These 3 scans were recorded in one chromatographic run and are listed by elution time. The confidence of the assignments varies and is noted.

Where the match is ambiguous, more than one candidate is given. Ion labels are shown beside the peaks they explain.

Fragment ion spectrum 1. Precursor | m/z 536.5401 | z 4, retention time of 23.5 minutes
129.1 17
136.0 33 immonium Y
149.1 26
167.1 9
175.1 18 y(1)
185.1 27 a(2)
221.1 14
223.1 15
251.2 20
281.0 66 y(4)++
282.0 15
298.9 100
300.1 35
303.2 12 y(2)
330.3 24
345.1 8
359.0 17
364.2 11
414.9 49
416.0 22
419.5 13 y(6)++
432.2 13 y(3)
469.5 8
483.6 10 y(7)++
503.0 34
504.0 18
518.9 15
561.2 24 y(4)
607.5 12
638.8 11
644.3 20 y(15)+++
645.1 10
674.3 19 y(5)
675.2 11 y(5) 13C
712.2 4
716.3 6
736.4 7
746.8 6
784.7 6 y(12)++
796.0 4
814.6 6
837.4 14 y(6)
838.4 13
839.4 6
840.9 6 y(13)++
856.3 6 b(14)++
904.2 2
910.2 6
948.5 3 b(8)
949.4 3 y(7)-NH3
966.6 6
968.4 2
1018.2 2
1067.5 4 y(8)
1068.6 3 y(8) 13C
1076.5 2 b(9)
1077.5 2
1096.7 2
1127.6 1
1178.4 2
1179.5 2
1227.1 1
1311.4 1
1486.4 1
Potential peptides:
* VILHLKEDQTEYLEEKR | 99%

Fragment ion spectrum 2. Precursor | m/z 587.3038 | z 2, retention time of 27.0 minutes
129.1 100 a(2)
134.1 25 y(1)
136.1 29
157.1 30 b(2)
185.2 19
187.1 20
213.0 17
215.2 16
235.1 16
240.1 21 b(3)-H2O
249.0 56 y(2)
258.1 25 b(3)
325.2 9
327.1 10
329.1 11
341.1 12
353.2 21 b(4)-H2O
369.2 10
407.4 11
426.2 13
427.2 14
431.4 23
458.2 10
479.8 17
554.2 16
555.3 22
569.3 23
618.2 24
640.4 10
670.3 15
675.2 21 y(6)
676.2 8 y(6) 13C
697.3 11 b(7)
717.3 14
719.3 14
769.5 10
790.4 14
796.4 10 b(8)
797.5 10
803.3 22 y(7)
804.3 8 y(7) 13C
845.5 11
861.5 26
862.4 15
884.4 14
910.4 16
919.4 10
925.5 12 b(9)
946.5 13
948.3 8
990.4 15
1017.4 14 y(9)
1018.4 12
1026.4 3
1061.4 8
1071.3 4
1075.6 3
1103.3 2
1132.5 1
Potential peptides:
* GVTIKPTVEDD | 80%
* GVTIKPTIDDD | 15%
More than one sequence is compatible with the scan.

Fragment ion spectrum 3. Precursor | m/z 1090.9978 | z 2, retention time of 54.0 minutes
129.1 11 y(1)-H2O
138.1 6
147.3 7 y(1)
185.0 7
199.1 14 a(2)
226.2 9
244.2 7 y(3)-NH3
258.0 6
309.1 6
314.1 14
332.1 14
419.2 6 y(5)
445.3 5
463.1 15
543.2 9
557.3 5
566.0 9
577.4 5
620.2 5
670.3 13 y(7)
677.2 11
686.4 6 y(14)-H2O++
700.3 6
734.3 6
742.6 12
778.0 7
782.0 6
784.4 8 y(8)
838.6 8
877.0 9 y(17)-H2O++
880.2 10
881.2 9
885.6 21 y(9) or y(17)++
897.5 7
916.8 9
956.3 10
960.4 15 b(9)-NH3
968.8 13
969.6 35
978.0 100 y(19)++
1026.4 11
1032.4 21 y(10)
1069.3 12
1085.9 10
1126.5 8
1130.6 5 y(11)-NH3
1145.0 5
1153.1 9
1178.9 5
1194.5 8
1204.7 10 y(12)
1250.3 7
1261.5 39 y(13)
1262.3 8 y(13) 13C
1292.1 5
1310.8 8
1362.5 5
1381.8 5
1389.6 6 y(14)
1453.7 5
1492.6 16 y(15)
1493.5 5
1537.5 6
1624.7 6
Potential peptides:
* IIPSFMCQGGDFTNHNGTGGK | 99%

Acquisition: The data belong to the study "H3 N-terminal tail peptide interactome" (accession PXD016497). The sample was taken from Xenopus laevis. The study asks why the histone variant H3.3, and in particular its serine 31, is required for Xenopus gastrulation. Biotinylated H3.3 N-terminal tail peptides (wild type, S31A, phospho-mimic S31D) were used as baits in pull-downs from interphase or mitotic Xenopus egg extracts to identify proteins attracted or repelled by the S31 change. Sample details: material: egg extract; extract: biotinylated H3.3 N-terminal tail peptide pull-down, streptavidin beads. Protease for the digest: trypsin. Spectra were recorded on Orbitrap Fusion using HCD fragmentation. MS2 resolution: low (0.5 m/z tolerance).